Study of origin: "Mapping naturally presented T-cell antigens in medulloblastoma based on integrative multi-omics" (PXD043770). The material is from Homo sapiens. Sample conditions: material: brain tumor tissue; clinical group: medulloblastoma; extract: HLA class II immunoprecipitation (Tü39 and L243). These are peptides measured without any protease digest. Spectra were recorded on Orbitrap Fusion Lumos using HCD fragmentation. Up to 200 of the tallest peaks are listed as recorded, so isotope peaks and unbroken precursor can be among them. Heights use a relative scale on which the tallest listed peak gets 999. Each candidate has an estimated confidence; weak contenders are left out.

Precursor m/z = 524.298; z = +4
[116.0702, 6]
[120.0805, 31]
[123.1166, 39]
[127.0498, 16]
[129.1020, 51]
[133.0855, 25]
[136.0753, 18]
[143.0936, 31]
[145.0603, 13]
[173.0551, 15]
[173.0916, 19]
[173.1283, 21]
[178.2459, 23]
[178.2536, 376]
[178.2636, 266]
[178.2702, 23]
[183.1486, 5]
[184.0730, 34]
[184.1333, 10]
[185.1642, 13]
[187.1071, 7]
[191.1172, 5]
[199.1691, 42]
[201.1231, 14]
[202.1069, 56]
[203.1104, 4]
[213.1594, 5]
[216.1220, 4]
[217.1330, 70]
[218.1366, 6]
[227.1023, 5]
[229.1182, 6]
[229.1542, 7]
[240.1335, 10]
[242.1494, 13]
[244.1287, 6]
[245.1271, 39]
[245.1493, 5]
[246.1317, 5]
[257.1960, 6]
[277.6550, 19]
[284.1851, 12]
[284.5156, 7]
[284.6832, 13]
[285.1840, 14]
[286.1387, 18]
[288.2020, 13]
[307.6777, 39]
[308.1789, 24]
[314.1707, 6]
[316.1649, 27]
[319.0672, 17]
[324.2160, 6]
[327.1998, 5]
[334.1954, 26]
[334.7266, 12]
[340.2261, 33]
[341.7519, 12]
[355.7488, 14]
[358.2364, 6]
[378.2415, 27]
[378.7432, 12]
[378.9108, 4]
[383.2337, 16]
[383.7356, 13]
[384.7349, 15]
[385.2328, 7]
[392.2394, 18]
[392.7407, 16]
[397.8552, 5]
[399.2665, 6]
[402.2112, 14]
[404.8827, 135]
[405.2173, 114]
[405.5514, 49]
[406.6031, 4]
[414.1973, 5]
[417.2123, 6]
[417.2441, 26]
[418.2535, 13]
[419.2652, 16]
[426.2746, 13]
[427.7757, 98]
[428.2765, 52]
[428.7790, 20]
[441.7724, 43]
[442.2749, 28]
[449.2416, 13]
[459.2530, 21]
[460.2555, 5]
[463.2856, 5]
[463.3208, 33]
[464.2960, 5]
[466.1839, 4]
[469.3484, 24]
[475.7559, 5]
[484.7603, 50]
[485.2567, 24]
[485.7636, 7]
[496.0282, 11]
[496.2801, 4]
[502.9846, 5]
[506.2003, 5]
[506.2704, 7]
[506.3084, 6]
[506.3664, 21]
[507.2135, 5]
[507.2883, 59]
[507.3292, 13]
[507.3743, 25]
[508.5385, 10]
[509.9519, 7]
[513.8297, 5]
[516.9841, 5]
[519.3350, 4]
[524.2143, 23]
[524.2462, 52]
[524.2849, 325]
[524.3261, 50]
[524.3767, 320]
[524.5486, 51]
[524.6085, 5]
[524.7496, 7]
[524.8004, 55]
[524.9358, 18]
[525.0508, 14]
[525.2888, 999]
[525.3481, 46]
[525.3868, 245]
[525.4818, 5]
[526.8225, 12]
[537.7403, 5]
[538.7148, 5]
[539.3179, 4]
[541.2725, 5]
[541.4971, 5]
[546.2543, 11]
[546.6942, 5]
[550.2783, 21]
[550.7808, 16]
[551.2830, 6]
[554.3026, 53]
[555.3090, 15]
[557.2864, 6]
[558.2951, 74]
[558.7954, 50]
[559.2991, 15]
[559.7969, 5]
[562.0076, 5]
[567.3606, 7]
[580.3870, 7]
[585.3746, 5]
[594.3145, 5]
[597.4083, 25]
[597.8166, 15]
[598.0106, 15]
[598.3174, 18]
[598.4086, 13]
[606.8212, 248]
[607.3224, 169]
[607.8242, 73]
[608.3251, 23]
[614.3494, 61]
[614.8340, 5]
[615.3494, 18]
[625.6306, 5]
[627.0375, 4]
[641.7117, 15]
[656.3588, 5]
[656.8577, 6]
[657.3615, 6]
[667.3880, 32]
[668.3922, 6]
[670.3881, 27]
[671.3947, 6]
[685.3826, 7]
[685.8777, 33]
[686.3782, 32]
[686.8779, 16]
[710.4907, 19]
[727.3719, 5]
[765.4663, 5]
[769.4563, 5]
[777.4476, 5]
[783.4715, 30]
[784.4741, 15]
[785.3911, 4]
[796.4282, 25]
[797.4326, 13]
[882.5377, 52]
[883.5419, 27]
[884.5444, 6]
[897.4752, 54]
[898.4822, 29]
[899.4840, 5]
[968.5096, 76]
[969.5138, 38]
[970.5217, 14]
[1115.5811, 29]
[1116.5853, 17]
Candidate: GDLQKKLVPFATELHERL, probability 99%
Modified residues: none
Calculated mass: 2093.1633 Da
Bond coverage: 14 of 17
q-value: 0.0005
Organism: Homo sapiens
Order not fixed by the main ion series: G1-D2, R17-L18
Annotated peaks: 120.08 = immonium F, 145.06 = a(2), 173.06 = b(2), 277.66 = y(4)++, 286.14 = b(3), 288.20 = y(2), 316.16 = internal PFA, 327.20 = b(9)+++, 334.20 = y(5)++, 383.23 = b(7)-H2O++, 383.74 = b(7)-H2O++ iso1, 392.24 = b(7)++, 392.74 = b(7)++ iso1, 404.88 = y(10)+++, 405.22 = y(10)+++ iso1, 405.55 = y(10)+++ iso2, 414.20 = b(4), 417.21 = internal PFAT, 417.24 = y(3), 441.77 = b(8)++, 442.27 = b(8)++ iso1, 449.24 = y(7)++, 469.35 = internal KKLV, 475.76 = y(8)-H2O++, 484.76 = y(8)++, 546.25 = internal PFATE, 554.30 = y(4), 555.31 = y(4) iso1, 558.30 = y(9)++, 558.80 = y(9)++ iso1, 559.30 = y(9)++ iso2, 559.80 = y(9)++ iso3, 597.82 = y(10)-H2O++, 598.32 = y(10)-H2O++ iso1, 606.82 = y(10)++, 607.32 = y(10)++ iso1, 607.82 = y(10)++ iso2, 608.33 = y(10)++ iso3, 656.36 = y(11)++, 656.86 = y(11)++ iso1, 657.36 = y(11)++ iso2, 667.39 = y(5), 668.39 = y(5) iso1, 670.39 = b(6), 671.39 = b(6) iso1, 765.47 = b(7)-H2O, 783.47 = b(7), 784.47 = b(7) iso1, 796.43 = y(6), 797.43 = y(6) iso1, 882.54 = b(8), 883.54 = b(8) iso1, 884.54 = b(8) iso2, 897.48 = y(7), 898.48 = y(7) iso1, 899.48 = y(7) iso2, 968.51 = y(8), 969.51 = y(8) iso1, 970.52 = y(8) iso2, 1115.58 = y(9), 1116.59 = y(9) iso1